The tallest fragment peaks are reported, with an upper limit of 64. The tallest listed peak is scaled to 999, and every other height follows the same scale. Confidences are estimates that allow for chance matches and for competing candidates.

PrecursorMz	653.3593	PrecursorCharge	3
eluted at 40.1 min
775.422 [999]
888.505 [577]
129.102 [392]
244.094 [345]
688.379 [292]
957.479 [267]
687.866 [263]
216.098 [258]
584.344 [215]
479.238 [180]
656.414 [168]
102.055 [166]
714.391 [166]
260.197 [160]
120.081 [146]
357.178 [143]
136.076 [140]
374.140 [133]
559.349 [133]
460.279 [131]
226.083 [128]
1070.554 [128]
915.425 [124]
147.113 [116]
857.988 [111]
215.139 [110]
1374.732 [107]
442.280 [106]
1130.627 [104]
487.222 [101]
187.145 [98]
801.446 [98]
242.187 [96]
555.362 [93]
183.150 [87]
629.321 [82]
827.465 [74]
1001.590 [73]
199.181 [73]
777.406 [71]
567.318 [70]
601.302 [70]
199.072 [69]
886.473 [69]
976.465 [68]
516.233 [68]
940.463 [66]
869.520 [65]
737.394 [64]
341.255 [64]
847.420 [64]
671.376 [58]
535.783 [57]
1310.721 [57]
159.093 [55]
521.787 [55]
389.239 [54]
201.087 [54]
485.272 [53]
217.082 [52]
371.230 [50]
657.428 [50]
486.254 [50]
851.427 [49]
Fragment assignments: 147.113 (y1 +K) | 260.197 (y2 +L) | 389.239 (y3 +E) | 460.279 (y4 +A) | 559.349 (y5 +V) | 688.379 (y6 +E) | 775.422 (y7 +S) | 888.505 (y8 +I) | 1001.590 (y9 +L) | 1130.627 (y10 +E) | 1374.732 (y12 +PM(ox)) | 687.866 (y12 2+) | 737.394 (y13 2+ +V) | 801.446 (y14 2+ +K) | 857.988 (y15 2+ +L) | 244.094 (b2 +NE) | 357.178 (b3 +L) | 485.272 (b4 +K) | 584.344 (b5 +V) | 957.479 (b8 +PM(ox)E) | 479.238 (b8 2+) | 1070.554 (b9 +L) | 535.783 (b9 2+) | 129.102 (y1-H2O) | 242.187 (y2-H2O) | 371.230 (y3-H2O) | 1310.721 (y12-CH4SO) | 226.083 (b2-H2O) | 567.318 (b5-NH3) | 940.463 (b8-NH3) | 216.098 (a2) | 199.072 (internal SE-H2O) | 201.087 (internal AE) | 217.082 (internal SE) | 341.255 (internal LKV) | 374.140 (internal PM(ox)E) | 487.222 (internal PM(ox)EL) | 102.055 (Imm-E)
Putative peptide: NELKVPM(ox)ELISEVAELK
Match confidence: high, 99%
Competing matches: none close
Elemental formula: C86H148N20O29S
Calculated mass: 1957.0442 Da
Protein match: Pyridoxal 5'-phosphate synthase subunit PdxS (pdxS, Q6M115)
Location: 192-208
Protein's organism: Methanococcus maripaludis

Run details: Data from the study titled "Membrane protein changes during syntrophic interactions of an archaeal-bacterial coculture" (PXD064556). Species listed for the study: Nitratidesulfovibrio vulgaris str. Hildenborough and Methanococcus maripaludis S2. Sample details: treatment: monoculture; material: whole cells; medium: CCMA medium, anaerobic, 37 °C; time: stationary phase. Enzyme: trypsin. Instrument: Orbitrap Exploris 480 (fragmentation by HCD).